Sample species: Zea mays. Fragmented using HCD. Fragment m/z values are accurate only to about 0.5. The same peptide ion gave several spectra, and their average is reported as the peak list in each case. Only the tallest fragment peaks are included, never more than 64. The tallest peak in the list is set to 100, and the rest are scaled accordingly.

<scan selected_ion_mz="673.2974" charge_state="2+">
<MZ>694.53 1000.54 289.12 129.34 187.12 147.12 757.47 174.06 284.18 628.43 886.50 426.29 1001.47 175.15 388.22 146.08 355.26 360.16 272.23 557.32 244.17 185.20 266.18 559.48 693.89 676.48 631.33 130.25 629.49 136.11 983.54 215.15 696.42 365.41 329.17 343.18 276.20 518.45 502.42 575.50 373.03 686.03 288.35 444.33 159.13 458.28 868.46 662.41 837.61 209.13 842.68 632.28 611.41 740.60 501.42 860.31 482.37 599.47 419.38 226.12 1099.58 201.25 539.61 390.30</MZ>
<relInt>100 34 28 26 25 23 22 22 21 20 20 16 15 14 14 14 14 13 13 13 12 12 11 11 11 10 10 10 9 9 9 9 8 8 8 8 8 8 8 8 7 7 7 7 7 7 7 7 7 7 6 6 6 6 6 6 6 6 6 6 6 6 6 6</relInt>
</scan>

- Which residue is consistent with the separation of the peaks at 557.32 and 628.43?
  That is a gap of 71.11, so it matches alanine (A) (residue mass 71.04).

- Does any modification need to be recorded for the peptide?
  No, there is none to report.

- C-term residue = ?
  Lysine, symbol K.

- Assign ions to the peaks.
  * 1000.54 = y9
* 147.12 = y1
* 757.47 = y7
* 284.18 = y2
* 628.43 = y6
* 886.50 = y8
* 426.29 = y4
* 1001.47 = y9 13C
* 355.26 = y3
* 557.32 = y5
* 266.18 = y2-H2O
* 629.49 = y6 13C
* 329.17 = b3-NH3
* 868.46 = y8-H2O
* 611.41 = y6-NH3
* 1099.58 = y10

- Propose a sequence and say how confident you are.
  MDVNEEAMAAHK (99%)

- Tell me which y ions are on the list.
  y1, y2, y3, y4, y5, y6, y7, y8, y9 and y10.